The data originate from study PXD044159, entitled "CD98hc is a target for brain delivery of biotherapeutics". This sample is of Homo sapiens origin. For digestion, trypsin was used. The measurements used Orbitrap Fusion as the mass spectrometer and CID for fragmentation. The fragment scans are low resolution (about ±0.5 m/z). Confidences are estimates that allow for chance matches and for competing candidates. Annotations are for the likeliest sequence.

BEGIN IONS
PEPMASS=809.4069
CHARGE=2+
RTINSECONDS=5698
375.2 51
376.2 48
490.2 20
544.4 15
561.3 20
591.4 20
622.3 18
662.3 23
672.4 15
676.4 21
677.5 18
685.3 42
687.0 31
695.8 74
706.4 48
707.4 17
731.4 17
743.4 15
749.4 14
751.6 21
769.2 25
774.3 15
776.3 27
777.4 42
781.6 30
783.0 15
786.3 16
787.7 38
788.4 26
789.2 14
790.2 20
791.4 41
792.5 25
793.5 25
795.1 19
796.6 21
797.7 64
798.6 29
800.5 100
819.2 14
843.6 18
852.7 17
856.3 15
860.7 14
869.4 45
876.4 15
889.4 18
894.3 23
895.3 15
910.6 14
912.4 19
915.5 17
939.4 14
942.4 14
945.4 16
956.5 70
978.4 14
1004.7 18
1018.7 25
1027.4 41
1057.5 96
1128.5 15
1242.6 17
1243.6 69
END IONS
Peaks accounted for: 490.2 is y2+ +NK[TMT6plex] | 591.4 is y3+ +T | 706.4 is y4+ +D | 869.4 is y5+ +Y | 956.5 is y6+ +S | 1057.5 is y7+ +T | 1243.6 is y8+ +W | 622.3 is y8++ | 695.8 is y9++ +F | 375.2 is b3+ +NLF | 561.3 is b4+ +W | 662.3 is b5+ +T | 749.4 is b6+ +S | 912.4 is b7+ +Y | 1027.4 is b8+ +D | 1128.5 is b9+ +T | 1242.6 is b10+ +N | 939.4 is y6-NH3+ | 800.5 is prec-H2O++ | 707.4 is y4+ isotope
Peptide call: NLFWTSYDTNK[TMT6plex]
Conf.: high
Modifications: a TMT 6/10/11-plex tag on K11; Chemical formula: C72[13C]4H109N16[15N]O22; Theoretical neutral mass: 1616.8038 Da; Explained intensity: 44%; Source protein: Prolow-density lipoprotein receptor-related protein 1 (LRP1, Q07954); Residues: 1671-1681; Neutral mass: 1616.799 Da